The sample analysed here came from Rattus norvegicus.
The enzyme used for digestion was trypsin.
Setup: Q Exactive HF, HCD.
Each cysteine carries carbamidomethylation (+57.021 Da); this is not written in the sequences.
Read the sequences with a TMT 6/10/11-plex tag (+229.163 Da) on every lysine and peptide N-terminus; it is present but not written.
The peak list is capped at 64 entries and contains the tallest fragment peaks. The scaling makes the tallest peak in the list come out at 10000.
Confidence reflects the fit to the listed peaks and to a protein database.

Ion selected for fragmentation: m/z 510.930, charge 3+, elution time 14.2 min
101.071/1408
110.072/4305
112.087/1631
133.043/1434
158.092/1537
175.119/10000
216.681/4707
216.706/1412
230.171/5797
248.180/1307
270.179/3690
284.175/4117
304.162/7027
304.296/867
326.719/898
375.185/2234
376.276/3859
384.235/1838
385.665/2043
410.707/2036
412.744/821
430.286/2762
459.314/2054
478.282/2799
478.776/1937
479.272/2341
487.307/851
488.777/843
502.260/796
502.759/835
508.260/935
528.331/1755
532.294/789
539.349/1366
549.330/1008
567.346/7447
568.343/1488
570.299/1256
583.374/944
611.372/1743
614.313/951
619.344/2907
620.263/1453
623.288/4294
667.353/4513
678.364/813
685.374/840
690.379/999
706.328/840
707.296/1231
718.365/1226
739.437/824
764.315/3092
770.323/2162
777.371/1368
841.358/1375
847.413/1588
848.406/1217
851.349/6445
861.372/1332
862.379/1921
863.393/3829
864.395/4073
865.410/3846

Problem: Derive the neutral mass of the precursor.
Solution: From (m/z − 1.00728) × 3 we get 1529.768 Da.

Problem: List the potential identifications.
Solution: ISHLSGSGSGDER (0.99)

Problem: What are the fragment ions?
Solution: 175.119: y1; 304.162: y2; 620.263: y6; 707.296: y7; 764.315: y8; 851.349: y9; 430.286: b2; 567.346: b3; 284.175: b3^2; 384.235: b5^2; 412.744: b6^2; 614.313: b11^2; 158.092: y1-17; 549.330: b3-18; 539.349: a3; 110.072: H immonium; 112.087: R-17 immonium; 230.171: tag ion

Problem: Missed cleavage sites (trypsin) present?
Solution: Missed cleavages: none.

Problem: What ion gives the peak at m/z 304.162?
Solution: You are looking at y2 at m/z 304.162, which corresponds to the last 2 residues (ER), charge 1+.